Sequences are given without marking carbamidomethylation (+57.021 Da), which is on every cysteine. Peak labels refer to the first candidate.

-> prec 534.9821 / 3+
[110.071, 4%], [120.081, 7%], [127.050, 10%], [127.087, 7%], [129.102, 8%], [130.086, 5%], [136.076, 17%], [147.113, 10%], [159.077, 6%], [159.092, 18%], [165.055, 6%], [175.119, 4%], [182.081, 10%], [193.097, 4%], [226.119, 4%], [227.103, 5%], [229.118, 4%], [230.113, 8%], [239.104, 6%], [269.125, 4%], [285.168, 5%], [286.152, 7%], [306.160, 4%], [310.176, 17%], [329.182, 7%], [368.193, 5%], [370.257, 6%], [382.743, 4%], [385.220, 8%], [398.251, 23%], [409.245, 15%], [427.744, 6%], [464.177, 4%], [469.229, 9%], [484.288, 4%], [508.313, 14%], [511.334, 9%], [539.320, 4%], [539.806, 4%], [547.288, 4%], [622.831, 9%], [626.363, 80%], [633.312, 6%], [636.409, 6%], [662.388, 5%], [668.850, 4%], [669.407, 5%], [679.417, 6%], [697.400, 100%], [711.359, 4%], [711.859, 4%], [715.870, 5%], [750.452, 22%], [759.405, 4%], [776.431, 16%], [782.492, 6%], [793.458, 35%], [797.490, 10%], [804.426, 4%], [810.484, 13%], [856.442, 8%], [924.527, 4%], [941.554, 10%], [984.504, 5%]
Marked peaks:
- b6, 697.400
- b5, 626.363
- y6, 793.458
- b3, 398.251
- y2, 310.176
- immonium Y, 136.076
- y6-NH3, 776.431
- y3, 409.245
- y4, 508.313
- b7, 810.484
- y1, 147.113
- b4, 511.334
- y1-H2O, 129.102
- NK[Carbamyl]V internal, 385.220
- NK[Carbamyl] internal, 286.152
- y5, 679.417
- a3, 370.257
- a7, 782.492
- b2, 285.168
- a6, 669.407
- y1-NH3, 130.086
- y5-NH3, 662.388
- NK[Carbamyl]VV internal, 484.288
- b8, 924.527
- ID internal, 229.118
- b9-NH3(2+), 539.806
Rank 1: RQIIDAINK[Carbamyl]VVYK, 0.90
Formula: C72H123N21O20
Calculated mass: 1601.9253 Da
Precursor error: -0.5 ppm
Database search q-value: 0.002
Organism: Homo sapiens
Observed mass: 1601.924 Da
Order not fixed by the main ion series: R1-Q2

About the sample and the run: The material is from Homo sapiens. Proteins were subjected to digestion with trypsin. Spectra were acquired by HCD fragmentation; the instrument was Orbitrap Fusion Lumos.